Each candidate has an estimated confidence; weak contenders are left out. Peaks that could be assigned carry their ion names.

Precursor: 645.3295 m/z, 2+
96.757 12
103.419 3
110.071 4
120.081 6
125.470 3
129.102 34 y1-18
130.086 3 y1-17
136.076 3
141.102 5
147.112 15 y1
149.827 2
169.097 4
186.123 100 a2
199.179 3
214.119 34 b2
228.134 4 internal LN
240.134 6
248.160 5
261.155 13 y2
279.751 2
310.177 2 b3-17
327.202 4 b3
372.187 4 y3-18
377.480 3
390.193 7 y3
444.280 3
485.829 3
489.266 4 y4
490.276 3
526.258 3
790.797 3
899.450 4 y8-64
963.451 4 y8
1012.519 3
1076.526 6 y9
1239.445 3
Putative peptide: NVLNNM(+15.99)VVENK - near certain, 99%
Calculated monoisotopic mass: 1288.6445 Da
Matched intensity: 75%
Cleavages seen: 6 of 10
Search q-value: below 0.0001
Protein: Translocon-associated protein subunit beta (TRIADDRAFT_61383, B3SAU5)
Observed mass: 1288.644 Da

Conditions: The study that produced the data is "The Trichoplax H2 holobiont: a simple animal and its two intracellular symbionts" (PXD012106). The biological material was derived from Trichoplax sp. H2. The sample: material: whole animals. enzyme=trypsin. Peptides were fragmented with HCD and the spectra were recorded on Q Exactive.